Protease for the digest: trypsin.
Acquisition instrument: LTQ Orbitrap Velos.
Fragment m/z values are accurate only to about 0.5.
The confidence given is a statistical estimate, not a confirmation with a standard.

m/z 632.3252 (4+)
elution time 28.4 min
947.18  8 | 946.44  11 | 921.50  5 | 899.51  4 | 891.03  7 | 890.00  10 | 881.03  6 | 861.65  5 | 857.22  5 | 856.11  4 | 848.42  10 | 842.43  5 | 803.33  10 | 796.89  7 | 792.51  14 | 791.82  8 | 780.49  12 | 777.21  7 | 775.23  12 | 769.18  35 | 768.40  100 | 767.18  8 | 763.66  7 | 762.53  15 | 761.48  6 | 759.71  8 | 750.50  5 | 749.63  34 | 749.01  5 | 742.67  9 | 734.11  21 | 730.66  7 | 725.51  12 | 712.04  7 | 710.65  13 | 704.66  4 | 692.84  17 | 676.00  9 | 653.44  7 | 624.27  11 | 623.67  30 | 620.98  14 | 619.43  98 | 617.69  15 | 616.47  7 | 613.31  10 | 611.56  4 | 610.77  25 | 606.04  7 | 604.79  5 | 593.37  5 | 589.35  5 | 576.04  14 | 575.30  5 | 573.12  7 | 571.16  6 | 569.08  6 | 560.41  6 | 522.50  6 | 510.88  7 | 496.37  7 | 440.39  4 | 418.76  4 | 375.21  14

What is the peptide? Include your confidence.
SHGGLGGSYKVTVYELENFQGKR
P(correct): 99%

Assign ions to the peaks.
749.63 (y(6)+); 375.21 (y(6)++); 742.67 (y(12)++); 856.11 (y(14)++); 653.44 (b(8)+); 946.44 (b(18)++); 613.31 (b(13)-H2O++); 768.40 (b(15)++ or y(21)+++); 750.50 (y(6)+ isotope)

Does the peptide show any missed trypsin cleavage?
Missed cleavage count: 2; located after K10 and K22.

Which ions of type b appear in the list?
b8 and b18.

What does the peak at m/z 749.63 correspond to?
The peak at m/z 749.63 is assigned to y(6)+, which represents the last 6 residues (NFQGKR), charge 1+.